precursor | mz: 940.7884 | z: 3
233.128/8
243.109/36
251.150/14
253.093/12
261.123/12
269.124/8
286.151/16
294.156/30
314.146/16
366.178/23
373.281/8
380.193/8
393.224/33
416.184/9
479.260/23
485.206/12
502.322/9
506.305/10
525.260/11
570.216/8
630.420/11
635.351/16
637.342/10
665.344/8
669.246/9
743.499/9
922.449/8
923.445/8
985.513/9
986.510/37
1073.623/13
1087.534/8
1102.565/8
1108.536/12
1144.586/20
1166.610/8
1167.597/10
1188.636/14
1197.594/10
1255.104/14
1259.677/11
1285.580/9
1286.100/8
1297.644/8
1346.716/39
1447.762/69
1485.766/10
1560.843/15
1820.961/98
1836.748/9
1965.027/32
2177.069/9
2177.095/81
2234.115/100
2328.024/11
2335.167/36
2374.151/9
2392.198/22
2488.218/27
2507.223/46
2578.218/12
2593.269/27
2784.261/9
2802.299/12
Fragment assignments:
mz,ion
373.281,y3
502.322,y4
630.420,y5
743.499,y6
1073.623,y9
1188.636,y10
1259.677,y11
1346.716,y12
1447.762,y13
1560.843,y14
1820.961,y16
1965.027,y18
2177.095,y20
2234.115,y21
2335.167,y22
2392.198,y23
2507.223,y24
2578.218,y25
243.109,b3
314.146,b4
665.344,y12-17^2+
2374.151,y23-18
570.216,b7-17
286.151,a4
233.128,int PY-28
261.123,int PY
Top hit: GANAN[Deamidated]GTGPDGSPYITSADNSEIKELLK (0.85)
Modifications: deamidation on N5 | Elemental formula: C119H190N32O47 | Calculated mass: 2819.3461 Da | Error: -1.0 ppm | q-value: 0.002 | From protein: Myotrophin (NEMVEDRAFT_v1g241764, A7RZH7) | Taxon: Nematostella vectensis

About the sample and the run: The biological material was derived from Nematostella vectensis. Protein cleavage by trypsin. Mass spectrometer: Q Exactive. Note that fragments of known charge are reported as if singly charged.